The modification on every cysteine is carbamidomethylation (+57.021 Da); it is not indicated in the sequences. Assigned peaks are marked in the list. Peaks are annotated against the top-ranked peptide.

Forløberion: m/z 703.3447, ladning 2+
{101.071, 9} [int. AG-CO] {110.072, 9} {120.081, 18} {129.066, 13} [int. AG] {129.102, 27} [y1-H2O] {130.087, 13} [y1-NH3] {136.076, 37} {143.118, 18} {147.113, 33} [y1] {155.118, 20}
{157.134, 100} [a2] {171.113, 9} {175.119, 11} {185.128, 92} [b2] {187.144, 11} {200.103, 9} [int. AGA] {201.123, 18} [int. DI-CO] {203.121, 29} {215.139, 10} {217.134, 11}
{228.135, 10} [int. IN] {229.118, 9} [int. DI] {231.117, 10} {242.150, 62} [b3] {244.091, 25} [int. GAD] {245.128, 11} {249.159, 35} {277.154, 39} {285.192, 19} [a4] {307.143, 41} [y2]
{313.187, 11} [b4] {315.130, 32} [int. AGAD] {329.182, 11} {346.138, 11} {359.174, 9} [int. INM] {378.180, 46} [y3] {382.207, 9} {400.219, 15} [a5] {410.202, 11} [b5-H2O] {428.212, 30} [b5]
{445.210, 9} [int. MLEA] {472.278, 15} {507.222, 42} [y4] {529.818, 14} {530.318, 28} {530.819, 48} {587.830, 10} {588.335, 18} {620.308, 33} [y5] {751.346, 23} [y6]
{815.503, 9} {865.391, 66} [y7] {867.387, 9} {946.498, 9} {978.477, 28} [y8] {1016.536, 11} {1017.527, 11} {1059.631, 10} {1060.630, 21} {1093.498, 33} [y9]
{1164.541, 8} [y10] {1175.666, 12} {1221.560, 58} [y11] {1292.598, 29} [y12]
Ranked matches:
#1 IAGADINMLEACK - 99%
Mods: only the fixed ones | Formula: C58H100N16O20S2 | Explained intensity: 64% | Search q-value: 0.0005 | Source protein: Trifunctional enzyme subunit alpha, mitochondrial (PSYICH_LOCUS4018, A0A9P0CMP8) | Position in protein: 94-106 | Species: Psylliodes chrysocephalus | Specificity: one end was not made by the enzyme | Stretches of unproven order: none

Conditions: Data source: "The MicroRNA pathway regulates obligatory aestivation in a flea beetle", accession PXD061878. The specimen is from Psylliodes chrysocephalus. Sample conditions: material: whole body, adult females (pool of 4). Proteins were subjected to digestion with trypsin. MS/MS on Q Exactive, fragmentation by HCD.